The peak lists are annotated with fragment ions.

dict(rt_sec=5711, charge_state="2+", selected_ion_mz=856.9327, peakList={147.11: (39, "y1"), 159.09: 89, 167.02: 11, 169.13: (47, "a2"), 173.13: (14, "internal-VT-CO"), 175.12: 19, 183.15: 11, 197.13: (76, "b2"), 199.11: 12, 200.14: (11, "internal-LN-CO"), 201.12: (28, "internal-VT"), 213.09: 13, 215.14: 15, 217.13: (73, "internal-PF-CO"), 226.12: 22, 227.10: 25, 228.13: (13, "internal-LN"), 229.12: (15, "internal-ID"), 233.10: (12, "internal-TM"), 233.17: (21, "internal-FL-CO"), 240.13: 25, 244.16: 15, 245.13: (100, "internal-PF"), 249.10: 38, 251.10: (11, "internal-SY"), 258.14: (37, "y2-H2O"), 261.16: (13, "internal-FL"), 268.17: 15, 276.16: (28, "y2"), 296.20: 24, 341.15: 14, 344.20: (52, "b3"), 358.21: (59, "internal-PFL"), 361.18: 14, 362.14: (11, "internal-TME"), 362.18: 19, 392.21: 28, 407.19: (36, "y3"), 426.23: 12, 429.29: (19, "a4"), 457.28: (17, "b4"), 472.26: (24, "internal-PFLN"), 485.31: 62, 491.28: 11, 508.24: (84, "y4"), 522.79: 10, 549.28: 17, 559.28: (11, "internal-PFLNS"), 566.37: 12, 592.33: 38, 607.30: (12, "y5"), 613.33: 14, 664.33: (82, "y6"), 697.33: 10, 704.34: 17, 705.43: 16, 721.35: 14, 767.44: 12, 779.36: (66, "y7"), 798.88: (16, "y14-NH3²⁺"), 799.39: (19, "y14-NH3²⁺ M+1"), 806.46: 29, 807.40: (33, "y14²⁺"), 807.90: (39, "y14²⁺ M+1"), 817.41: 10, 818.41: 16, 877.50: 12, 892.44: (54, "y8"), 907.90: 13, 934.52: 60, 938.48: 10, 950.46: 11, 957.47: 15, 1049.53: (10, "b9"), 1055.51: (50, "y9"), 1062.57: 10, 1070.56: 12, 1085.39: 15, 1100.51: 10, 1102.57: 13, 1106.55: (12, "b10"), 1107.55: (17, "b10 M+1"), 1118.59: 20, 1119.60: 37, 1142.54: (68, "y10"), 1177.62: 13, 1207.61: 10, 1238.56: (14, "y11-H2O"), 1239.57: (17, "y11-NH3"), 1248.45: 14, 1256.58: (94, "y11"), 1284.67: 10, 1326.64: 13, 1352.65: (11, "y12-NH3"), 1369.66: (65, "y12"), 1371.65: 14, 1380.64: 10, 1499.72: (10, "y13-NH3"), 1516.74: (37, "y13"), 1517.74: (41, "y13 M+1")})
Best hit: VPFLNSYIDGVTMEK (confidence 99%)
PTMs: none
Error: +1.0 ppm
Bond coverage: 14 of 14
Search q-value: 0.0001
Precursor neutral mass: 1711.851 Da

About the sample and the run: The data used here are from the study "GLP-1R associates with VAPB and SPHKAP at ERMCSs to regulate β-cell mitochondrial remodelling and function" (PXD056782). Source species: Rattus norvegicus. The sample: material: beta cell line (insulinoma cells); extract: anti-FLAG co-immunoprecipitate, on-bead tryptic digest. Proteins were digested with trypsin. Instrument: Q Exactive, HCD.